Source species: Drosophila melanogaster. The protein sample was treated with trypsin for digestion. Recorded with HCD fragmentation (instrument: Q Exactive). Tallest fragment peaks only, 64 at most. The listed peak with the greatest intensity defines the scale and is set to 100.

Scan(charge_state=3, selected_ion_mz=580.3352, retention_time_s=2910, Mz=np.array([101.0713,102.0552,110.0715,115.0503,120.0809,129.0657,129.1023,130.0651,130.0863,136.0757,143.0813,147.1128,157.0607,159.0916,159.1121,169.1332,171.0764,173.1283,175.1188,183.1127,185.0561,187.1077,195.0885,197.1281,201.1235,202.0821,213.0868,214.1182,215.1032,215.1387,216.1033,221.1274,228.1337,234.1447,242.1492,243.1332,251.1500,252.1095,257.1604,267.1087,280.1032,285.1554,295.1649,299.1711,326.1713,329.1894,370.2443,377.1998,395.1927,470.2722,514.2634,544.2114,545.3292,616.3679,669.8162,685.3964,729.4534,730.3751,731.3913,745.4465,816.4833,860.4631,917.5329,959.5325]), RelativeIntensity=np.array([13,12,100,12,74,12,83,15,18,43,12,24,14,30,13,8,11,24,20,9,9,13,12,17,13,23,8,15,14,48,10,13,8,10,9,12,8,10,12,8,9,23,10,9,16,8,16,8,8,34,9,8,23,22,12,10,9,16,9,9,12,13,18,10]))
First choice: KVQPDLVVDFKPTPR
Probability correct: 90%
Molecular formula: C80H131N21O22
Mass error: +3.5 ppm
Explained intensity: 14%
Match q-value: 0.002
Protein: Zinc-finger protein at 72D, isoform B (Zn72D, Q86BI3)
Residues: 397-411
Residues whose order the peaks leave open: K1-V7, D9-K11, P12-P14
Assigned peaks: 101.0713 = imm(Q), 120.0809 = imm(F), 175.1188 = y1, 470.2722 = y4, 860.4631 = y7, 959.5325 = y8